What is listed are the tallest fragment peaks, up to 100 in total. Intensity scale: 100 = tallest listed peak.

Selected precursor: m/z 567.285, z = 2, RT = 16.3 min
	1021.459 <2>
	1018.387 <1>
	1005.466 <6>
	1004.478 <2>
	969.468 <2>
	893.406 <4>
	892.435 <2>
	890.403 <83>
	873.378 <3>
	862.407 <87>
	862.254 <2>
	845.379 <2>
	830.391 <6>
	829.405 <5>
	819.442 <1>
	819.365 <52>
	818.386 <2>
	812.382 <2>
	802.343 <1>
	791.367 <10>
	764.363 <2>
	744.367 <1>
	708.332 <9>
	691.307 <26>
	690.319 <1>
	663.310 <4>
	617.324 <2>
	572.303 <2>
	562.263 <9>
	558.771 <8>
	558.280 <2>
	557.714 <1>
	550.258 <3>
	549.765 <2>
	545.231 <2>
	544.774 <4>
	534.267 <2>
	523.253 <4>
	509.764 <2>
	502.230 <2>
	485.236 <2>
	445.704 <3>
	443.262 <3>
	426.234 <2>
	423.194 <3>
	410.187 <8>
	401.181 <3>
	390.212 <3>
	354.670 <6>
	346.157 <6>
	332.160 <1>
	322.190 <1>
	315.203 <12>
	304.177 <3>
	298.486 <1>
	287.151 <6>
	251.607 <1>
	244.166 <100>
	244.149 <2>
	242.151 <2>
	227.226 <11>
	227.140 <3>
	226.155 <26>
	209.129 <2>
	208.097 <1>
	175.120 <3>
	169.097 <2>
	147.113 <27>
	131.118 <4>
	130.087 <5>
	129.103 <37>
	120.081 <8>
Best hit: FREEEQAPK
Chance of being right: 0.99
Modified residues: none; Elemental formula: C49H76N14O17; Theoretical neutral mass: 1132.5513 Da; Explained intensity: 84%; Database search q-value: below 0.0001; Taxon: Danio rerio; Measured neutral mass: 1132.555 Da
Assigned peaks: 120.081: immonium F, 129.103: y1-H2O, 130.087: y1-NH3, 147.113: y1, 169.097: internal AP, 226.155: y2-H2O, 227.140: y2-NH3, 244.166: y2, 287.151: b2-NH3, 304.177: b2, 315.203: y3, 346.157: b5²⁺, 401.181: b6-H2O²⁺, 410.187: b6²⁺, 426.234: y4-NH3, 443.262: y4, 445.704: b7²⁺, 485.236: y8-NH3²⁺, 534.267: a4, 558.280: p-H2O²⁺, 558.771: p-NH3²⁺, 562.263: b4, 572.303: y5, 663.310: a5, 691.307: b5, 791.367: a6, 802.343: b6-NH3, 812.382: y7-H2O, 819.365: b6, 830.391: y7, 862.407: a7, 873.378: b7-NH3, 890.403: b7, 969.468: y8-NH3

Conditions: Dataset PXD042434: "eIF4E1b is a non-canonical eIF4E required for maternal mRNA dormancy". Sample species: Danio rerio. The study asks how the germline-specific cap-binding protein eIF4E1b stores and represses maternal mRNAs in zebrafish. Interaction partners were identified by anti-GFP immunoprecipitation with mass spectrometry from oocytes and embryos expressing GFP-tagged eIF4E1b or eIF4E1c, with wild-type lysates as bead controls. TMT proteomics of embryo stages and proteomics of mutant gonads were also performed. Protease for the digest: trypsin. Spectra were acquired by HCD fragmentation.